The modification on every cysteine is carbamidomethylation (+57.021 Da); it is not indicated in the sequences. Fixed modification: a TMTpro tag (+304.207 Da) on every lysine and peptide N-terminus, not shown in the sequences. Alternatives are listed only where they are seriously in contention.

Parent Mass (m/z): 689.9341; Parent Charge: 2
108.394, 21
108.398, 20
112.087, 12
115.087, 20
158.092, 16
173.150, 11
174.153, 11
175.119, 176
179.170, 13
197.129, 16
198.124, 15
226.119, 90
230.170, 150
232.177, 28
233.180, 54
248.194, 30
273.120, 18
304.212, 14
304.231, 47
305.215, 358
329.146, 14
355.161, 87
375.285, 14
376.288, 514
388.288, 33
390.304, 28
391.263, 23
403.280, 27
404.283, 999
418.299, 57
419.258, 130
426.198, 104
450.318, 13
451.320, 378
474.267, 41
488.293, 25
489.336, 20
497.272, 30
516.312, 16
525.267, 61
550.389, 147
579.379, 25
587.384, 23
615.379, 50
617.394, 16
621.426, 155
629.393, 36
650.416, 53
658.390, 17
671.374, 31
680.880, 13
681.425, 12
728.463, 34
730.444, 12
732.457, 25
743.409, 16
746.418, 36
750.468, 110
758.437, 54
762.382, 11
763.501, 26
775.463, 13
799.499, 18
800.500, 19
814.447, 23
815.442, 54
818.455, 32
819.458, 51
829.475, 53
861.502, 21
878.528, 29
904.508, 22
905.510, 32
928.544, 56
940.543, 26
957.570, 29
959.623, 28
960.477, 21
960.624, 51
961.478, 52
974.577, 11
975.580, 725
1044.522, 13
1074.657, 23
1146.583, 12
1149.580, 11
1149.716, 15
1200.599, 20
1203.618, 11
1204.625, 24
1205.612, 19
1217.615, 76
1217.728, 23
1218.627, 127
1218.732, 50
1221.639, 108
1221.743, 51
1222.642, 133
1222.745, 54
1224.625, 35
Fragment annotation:
198.12: internal PQ-CO
226.12: internal PQ
305.22: intact tag
329.15: internal QEA
355.16: internal PQE
376.29: a1
404.28: b1
426.20: internal PQEA
451.32: y1
488.29: y6^2
525.27: internal PQEAV
550.39: y2
621.43: y3
629.39: b3
681.43: parent-NH3^2
730.44: a4
732.46: y4-H2O
750.47: y4
758.44: b4
829.48: b5
861.50: y5-NH3
878.53: y5
928.54: b6
957.57: y6-H2O
975.58: y6
Leading candidate: VPQEAVK
Match probability: 99%
Modifications: only the fixed ones
Monoisotopic mass: 1377.8477 Da
Mass error: +4.3 ppm
Bonds covered: 6 of 6
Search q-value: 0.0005
Species: Homo sapiens
Likely interfering peptide: NPVIAQK/2 at m/z 689.44, with b2 516.31, y2 579.38, b3 615.38, y3 650.42, b4 728.46, y4 763.50, b5 799.50, y6 959.62

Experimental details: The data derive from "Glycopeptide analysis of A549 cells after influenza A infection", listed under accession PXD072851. Experimental condition: organism: Homo sapiens; influenza A virus; strain: A549; material: cells; fraction: F13. enzyme=trypsin. Fragmentation: HCD.